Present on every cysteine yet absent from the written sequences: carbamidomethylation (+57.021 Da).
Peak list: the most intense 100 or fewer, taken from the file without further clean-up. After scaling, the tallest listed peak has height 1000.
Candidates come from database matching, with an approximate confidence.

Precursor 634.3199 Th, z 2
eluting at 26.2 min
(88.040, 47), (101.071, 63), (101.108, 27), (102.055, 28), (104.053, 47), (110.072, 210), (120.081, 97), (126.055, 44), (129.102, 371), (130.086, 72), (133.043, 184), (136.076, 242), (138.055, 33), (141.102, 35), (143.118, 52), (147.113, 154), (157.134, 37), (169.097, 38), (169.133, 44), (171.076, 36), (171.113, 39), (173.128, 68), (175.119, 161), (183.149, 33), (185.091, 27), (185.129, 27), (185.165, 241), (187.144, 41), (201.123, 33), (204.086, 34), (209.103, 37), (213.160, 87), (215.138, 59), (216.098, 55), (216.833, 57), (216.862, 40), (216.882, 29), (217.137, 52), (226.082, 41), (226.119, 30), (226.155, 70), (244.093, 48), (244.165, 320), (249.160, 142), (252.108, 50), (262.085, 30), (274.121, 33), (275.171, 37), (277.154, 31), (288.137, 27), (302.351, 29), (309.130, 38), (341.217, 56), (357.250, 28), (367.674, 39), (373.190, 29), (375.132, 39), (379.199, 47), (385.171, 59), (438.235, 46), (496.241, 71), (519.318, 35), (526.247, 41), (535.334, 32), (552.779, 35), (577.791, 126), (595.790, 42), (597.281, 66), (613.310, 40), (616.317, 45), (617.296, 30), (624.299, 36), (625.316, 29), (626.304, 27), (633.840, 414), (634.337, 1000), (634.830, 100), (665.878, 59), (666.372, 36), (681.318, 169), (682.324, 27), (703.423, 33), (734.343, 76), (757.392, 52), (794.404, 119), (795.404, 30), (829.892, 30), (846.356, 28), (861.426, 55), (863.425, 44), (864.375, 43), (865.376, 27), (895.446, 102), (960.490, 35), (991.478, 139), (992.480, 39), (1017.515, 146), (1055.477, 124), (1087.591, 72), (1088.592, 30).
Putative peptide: VICTLGGEYGAK (99%)
PTMs: only the fixed ones
Precursor mass error: -2.0 ppm
Intensity explained: 29%
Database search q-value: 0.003
Protein: ATP-dependent carboxylate-amine ligase/ ATP-grasp domain protein (QR46_2920, A0A132NSM3)
Organism: Giardia duodenalis
Neutral mass: 1266.625 Da
Marked peaks: 129.102 (y1-H2O); 136.076 (immonium Y); 185.165 (a2); 133.043 (immonium C(cam)); 681.318 (y7); 147.113 (y1); 1055.477 (y10); 794.404 (y8); 895.446 (y9); 213.160 (b2); 130.086 (y1-NH3); 244.093 (int. GGE); 438.235 (y4); 226.082 (int. GGE-H2O); 275.171 (y3); 624.299 (y6); 201.123 (y2-NH3); 795.404 (y8 isotope); 625.316 (prec-H2O++); 373.190 (b3); 102.055 (immonium E); 101.108 (immonium K); 682.324 (y7 isotope)

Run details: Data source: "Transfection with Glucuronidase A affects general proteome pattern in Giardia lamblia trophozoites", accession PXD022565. This one is from Giardia duodenalis assemblage B. Conditions of this sample: strain: WBC6; material: trophozoites; genotype: wild type (untransfected); medium: modified TYI-S-33. Digestion of the proteins employed trypsin. The spectra come from Q Exactive HF, and fragmentation was by HCD.